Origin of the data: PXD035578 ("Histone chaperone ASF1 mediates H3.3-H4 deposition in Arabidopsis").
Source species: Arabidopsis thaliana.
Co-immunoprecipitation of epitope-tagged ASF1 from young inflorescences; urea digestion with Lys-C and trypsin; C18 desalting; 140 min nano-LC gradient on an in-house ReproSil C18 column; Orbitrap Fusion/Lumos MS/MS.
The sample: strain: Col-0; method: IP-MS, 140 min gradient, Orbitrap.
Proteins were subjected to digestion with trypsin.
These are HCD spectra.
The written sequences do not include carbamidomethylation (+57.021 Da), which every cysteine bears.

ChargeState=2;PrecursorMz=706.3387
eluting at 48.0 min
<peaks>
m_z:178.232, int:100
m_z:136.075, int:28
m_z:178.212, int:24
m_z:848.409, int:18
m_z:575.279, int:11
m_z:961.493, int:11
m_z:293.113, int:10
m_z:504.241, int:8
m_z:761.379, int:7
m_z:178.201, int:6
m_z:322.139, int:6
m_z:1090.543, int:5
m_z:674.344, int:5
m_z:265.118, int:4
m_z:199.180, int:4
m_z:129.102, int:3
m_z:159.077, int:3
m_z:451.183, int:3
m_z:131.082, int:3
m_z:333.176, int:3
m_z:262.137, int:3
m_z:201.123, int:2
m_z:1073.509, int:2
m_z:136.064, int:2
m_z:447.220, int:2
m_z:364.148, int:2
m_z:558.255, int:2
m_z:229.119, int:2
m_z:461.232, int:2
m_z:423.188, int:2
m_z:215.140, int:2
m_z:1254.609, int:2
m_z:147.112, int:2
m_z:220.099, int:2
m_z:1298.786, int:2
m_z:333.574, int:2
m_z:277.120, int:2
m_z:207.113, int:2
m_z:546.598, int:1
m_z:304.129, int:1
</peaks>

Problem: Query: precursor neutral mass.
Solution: 1410.663 Da. Working: subtract the proton mass 1.00728 from the m/z, then multiply by 2.

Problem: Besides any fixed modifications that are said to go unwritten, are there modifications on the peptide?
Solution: No, nothing to report.

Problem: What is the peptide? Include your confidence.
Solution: SAYELSSVAGNADK [99%]

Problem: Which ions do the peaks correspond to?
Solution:
129.102,y1-H2O
131.082,a2
136.075,imm(Y)
147.112,y1
159.077,b2
201.123,LS internal
262.137,y2
265.118,YE-CO internal
293.113,YE internal
304.129,b3-H2O
322.139,b3
333.176,y3
364.148,AYE internal
423.188,a4
447.220,y4
451.183,b4
504.241,y5
558.255,y6-NH3
575.279,y6
674.344,y7
761.379,y8
848.409,y9
961.493,y10
1073.509,y11-NH3
1090.543,y11

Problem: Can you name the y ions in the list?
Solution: y1, y2, y3, y4, y5, y6, y7, y8, y9, y10 and y11.

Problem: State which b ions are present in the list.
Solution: b2, b3 and b4.